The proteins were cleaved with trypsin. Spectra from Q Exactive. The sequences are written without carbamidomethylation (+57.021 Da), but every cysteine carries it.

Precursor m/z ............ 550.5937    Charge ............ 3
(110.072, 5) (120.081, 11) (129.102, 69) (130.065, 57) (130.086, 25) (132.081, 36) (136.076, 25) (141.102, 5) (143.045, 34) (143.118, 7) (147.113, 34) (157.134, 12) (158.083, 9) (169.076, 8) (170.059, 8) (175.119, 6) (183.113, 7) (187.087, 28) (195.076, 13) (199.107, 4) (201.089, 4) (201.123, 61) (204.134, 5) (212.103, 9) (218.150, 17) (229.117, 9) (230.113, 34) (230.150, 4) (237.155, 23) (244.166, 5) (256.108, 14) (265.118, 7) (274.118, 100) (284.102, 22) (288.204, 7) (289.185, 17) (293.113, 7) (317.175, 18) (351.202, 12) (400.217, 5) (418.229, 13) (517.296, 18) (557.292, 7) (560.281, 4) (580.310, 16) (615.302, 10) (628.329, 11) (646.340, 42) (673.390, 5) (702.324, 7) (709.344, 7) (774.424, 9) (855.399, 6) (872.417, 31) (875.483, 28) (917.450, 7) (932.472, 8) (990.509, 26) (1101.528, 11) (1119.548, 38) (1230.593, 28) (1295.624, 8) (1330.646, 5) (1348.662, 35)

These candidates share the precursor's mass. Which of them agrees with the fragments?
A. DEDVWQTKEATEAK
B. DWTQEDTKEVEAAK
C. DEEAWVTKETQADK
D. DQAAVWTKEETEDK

Answer: B, DWTQEDTKEVEAAK.

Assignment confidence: confident
Assignments: 274.118 a2, 129.102 y1-H2O, 201.123 y2-NH3, 646.340 y6, 1119.548 y10, 1348.662 y12, 147.113 y1, 230.113 int(TQ), 875.483 y8, 1230.593 y11-NH3, 990.509 y9, 130.086 y1-NH3, 284.102 b2-H2O, 517.296 y5, 289.185 y3, 218.150 y2, 418.229 y4, 628.329 y6-H2O, 1101.528 y10-H2O, 615.302 y11-H2O^2, 229.117 int(EV), 212.103 int(TQ-H2O), 1330.646 y12-H2O, 400.217 y4-H2O, 201.089 int(EA), 230.150 int(TK), 560.281 y10^2